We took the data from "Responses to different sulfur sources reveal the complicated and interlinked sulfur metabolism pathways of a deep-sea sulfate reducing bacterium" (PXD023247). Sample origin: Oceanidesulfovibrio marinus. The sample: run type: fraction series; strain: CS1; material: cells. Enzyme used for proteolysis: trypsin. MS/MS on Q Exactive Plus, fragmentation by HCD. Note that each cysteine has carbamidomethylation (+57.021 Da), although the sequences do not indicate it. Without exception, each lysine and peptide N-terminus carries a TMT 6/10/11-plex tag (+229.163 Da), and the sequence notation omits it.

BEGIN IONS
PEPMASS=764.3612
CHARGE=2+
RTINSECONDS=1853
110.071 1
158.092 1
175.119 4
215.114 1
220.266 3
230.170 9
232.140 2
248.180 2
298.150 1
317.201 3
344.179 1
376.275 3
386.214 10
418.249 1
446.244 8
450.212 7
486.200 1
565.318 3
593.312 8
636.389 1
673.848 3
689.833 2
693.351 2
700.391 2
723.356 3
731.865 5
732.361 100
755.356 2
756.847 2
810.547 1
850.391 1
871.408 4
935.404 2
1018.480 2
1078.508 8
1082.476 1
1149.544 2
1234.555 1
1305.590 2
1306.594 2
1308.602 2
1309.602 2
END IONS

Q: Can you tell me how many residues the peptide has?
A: A total of 11 residues.

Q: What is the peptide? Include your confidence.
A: SEFPCLDAM[Oxidation]GR (99%)

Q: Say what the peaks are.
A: y1-17 158.09, y1 175.12, y2-17 215.11, whole tag 230.17, y2 232.14, b1 317.20, y4-64 386.21, a2 418.25, b2 446.24, y4 450.21, int. PCLD 486.20, a3 565.32, b3 593.31, precursor-64(2+) 732.36, precursor-18(2+) 755.36, b5 850.39, y8-64 871.41, y8 935.40, y9-64 1018.48, b7 1078.51, y9 1082.48, b8 1149.54

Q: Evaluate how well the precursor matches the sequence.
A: Referenced to the computed m/z of 764.3603, the error is +1.2 ppm.

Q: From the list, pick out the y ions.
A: y1, y2, y4, y8 and y9.

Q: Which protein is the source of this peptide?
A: Peptidase M48 domain-containing protein (E8L03_04555, A0ABX6ND26), residues 296 to 306 (not unique: other genes encoding it, 1).